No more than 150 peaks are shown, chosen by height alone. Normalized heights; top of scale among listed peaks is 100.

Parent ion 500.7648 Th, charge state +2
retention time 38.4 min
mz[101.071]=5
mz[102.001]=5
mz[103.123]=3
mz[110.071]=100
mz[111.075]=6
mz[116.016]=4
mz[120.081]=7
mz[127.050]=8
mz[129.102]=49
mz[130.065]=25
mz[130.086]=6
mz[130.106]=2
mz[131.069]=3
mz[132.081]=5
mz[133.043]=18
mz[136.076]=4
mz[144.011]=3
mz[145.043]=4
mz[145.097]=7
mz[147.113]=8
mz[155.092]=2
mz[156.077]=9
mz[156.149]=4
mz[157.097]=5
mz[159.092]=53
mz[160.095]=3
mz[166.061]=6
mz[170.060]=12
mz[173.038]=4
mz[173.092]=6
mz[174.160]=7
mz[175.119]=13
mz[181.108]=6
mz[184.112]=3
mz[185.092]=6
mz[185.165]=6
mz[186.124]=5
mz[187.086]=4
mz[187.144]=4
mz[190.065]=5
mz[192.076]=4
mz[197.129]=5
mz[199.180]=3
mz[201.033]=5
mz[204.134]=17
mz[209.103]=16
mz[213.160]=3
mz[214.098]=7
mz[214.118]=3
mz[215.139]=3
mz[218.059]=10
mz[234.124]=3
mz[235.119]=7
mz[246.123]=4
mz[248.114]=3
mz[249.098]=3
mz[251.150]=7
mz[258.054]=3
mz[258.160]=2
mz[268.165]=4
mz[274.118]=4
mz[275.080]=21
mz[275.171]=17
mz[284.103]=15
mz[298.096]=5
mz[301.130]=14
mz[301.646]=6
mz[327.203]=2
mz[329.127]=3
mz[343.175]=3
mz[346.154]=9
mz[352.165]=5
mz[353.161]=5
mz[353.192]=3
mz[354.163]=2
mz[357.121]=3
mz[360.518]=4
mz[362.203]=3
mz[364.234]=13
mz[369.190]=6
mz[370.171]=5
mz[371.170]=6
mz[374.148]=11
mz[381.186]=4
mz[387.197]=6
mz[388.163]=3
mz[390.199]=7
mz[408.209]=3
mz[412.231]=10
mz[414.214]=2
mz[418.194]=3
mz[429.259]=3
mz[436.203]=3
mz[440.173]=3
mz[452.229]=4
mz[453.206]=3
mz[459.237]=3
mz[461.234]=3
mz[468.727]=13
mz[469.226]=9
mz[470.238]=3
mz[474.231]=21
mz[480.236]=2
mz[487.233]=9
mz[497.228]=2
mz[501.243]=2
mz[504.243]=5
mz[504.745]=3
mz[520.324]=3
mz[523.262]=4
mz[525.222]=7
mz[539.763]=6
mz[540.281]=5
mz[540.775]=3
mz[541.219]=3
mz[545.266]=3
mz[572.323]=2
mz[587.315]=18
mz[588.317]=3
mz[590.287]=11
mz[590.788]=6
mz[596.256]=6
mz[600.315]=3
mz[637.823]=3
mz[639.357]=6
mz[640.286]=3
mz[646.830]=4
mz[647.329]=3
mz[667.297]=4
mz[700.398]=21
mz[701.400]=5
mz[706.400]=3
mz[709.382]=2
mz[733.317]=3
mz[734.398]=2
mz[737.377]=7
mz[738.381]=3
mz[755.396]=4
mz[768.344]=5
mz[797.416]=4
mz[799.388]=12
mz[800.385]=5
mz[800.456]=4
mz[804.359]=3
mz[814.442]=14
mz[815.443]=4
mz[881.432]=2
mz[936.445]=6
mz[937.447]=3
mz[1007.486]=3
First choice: WNLLSPDR [firm, 99%]
Error: +1.3 ppm; Intensity explained: 20%; Backbone bonds with an ion: 6 of 7; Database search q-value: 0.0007; Neutral mass: 999.515 Da
Explained peaks:
- imm W, 159.092
- imm W isotope, 160.095
- y1, 175.119
- b2-NH3, 284.103
- b2, 301.130
- y3-H2O, 369.190
- y3-NH3, 370.171
- y3, 387.197
- b3, 414.214
- y4, 474.231
- y5, 587.315
- y5 isotope, 588.317
- y6, 700.398
- y6 isotope, 701.400
- y7-NH3, 797.416
- y7, 814.442
- y7 isotope, 815.443

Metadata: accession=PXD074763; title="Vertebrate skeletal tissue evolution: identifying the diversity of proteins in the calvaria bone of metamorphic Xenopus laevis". The specimen is from Xenopus laevis. Stage NF60 calvaria cleaned with collagenase/trypsin and dried, chondroitinase-treated, then extracted sequentially with 4 M guanidine (E1) and 0.5 M EDTA (E2). SP3 cleanup and trypsin digestion, reversed-phase nanoLC on UltiMate 3000 with Q Exactive HF-X, HCD. Conditions of this sample: material: calvaria bone (frontoparietal); time: stage NF60 (metamorphic tadpole). Enzyme: trypsin. Precursors were fragmented using HCD; instrument: Q Exactive HF-X.